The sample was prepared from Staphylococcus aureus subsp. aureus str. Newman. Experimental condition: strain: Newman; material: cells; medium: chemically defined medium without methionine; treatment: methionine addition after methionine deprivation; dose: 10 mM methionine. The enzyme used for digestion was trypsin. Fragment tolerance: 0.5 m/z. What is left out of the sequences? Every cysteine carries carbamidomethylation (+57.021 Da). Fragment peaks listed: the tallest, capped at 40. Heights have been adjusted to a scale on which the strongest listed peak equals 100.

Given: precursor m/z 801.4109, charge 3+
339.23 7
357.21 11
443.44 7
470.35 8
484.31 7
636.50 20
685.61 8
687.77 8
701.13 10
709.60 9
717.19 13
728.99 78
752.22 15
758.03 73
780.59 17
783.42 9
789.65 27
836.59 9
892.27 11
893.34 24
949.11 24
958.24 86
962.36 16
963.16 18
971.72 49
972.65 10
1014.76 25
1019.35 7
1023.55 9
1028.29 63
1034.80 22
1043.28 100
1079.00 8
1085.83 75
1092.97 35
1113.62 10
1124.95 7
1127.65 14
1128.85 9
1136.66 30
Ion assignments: 339.23 b4-H2O, 357.21 b4, 443.44 y4-H2O, 470.35 b5, 636.50 b12(2+), 971.72 b18(2+), 1023.55 y18(2+), 1028.29 b19(2+), 1085.83 b20(2+), 1113.62 y10-H2O
Best candidate: ISVGIEDTEDLVDDLKQALDTL, toss-up
Observed mass: 2401.211 Da